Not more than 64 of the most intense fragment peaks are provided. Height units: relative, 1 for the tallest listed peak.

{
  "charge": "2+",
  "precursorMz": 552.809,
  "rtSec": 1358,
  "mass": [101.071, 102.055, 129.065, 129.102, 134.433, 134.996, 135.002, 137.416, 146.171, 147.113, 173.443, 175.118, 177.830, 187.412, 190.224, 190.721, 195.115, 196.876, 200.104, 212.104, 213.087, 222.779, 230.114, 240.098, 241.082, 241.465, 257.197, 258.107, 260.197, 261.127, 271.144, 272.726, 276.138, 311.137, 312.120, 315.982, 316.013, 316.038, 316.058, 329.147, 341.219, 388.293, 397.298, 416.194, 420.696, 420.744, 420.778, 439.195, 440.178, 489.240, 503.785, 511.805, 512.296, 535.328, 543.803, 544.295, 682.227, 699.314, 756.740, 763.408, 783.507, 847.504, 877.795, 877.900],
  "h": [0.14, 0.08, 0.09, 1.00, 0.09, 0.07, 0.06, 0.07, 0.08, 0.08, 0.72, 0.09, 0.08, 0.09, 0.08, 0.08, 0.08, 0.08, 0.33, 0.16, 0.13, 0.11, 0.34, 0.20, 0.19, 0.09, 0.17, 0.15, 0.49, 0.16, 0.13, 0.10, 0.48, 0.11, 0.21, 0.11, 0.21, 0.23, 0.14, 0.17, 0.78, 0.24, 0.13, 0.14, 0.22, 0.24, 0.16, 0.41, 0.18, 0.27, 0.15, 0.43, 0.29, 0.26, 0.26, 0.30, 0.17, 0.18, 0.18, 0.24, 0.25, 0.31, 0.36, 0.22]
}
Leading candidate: QEAQIM[Oxidation]KKL (0.99)
Elemental formula: C47H85N13O15S
Theoretical neutral mass: 1103.6009 Da
Intensity explained: 32%
Peak assignments:
| m/z | ion |
|---|---|
| 101.071 | a1 |
| 102.055 | imm E |
| 230.114 | a2 |
| 240.098 | b2-18 |
| 241.082 | b2-17 |
| 258.107 | b2 |
| 260.197 | y2 |
| 311.137 | b3-18 |
| 312.120 | b3-17 |
| 329.147 | b3 |
| 388.293 | y3 |
| 439.195 | b4-18 |
| 440.178 | b4-17 |
| 535.328 | y4 |
| 543.803 | precursor-18^2 |
| 544.295 | precursor-17^2 |
| 699.314 | b6-18 |
| 783.507 | y7-64 |
| 847.504 | y7 |

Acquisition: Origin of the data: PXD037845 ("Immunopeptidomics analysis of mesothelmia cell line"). The biological material was derived from Homo sapiens. The spectra come from peptides that were not subjected to protease digestion. Note that the instrument was Orbitrap Fusion.